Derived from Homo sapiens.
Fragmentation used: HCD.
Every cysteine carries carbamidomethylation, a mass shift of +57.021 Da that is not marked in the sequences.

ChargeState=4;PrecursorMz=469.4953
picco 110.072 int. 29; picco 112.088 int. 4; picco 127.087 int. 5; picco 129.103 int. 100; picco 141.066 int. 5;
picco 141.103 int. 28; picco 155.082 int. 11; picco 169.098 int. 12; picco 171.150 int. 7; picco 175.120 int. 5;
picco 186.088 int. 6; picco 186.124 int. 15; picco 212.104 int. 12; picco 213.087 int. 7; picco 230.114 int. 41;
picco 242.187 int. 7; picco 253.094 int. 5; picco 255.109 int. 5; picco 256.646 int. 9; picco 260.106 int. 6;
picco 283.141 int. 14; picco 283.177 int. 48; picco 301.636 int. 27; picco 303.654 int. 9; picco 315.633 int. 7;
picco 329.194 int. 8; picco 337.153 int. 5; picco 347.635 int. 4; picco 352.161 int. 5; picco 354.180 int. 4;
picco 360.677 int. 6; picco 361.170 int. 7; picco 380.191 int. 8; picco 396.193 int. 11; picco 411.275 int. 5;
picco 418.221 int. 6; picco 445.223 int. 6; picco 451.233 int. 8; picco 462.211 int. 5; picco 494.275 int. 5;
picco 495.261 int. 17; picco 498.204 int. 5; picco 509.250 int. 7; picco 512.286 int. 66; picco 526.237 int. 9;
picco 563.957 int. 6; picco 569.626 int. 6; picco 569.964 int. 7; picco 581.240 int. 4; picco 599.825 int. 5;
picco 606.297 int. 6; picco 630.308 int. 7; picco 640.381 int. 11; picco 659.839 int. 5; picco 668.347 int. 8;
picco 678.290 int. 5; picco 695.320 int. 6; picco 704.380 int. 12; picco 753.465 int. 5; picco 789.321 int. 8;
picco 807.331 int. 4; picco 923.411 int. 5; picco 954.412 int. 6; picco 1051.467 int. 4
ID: APGGASVHNAMQ(+0.98)LKPGKPN
Reliability: weak
Competing matches: APGGASVHN(+0.98)AMQLKPGKPN (weak)
Same sequence; the site is what is uncertain.
Protein's organism: Homo sapiens | Observed mass: 1873.952 Da
Identified fragments for the first candidate: 110.07: immonium H | 141.10: a2 | 169.10: b2 | 186.09: int(GGA) | 212.10: y2-H2O | 213.09: y2-NH3 | 230.11: y2 | 256.65: y5²⁺ | 283.14: b4 | 283.18: int(KPG) | 354.18: b5 | 396.19: b9²⁺ | 411.28: int(KPGK) | 495.26: y5-NH3 | 512.29: y5 | 569.63: y17³⁺ | 569.96: y17³⁺ iso1 | 599.83: y11²⁺ | 640.38: y6 | 659.84: y12-NH3²⁺ | 668.35: y12²⁺ | 753.47: y7